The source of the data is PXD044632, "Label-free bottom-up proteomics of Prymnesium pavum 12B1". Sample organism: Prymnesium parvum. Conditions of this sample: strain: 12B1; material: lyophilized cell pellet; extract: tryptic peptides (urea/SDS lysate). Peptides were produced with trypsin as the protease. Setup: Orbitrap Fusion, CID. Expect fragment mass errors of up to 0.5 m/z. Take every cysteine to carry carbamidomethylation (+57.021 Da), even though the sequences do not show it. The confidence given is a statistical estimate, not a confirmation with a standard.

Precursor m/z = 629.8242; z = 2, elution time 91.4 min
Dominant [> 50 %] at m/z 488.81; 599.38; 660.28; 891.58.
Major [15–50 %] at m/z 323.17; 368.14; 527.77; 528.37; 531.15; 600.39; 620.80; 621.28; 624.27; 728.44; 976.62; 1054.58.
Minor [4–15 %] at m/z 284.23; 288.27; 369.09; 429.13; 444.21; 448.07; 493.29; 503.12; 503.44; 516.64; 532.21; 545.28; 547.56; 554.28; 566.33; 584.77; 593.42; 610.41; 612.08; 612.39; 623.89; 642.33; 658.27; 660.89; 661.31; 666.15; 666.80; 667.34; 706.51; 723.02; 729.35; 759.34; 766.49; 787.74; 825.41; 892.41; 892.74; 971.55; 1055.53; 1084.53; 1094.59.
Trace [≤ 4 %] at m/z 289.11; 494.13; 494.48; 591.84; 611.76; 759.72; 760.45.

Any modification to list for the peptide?
No reportable modification.

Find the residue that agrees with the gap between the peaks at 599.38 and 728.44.
Peak-to-peak difference 129.06; matches glutamate (E), residue mass 129.04.

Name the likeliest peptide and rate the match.
* GFYYEPTILR	0.99

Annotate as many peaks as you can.
288.27: y2
368.14: b3
369.09: b3 iso1
527.77: y8++
531.15: b4
532.21: b4 iso1
599.38: y5
600.39: y5 iso1
620.80: precursor-H2O++
642.33: b5-H2O
660.28: b5
728.44: y6
729.35: y6 iso1
891.58: y7
892.41: y7 iso1
971.55: b8
1054.58: y8
1055.53: y8 iso1
1084.53: b9

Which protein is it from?
Aldehyde dehydrogenase domain-containing protein (AB1Y20_009029, A0AB34JZK6), residues 385 to 394.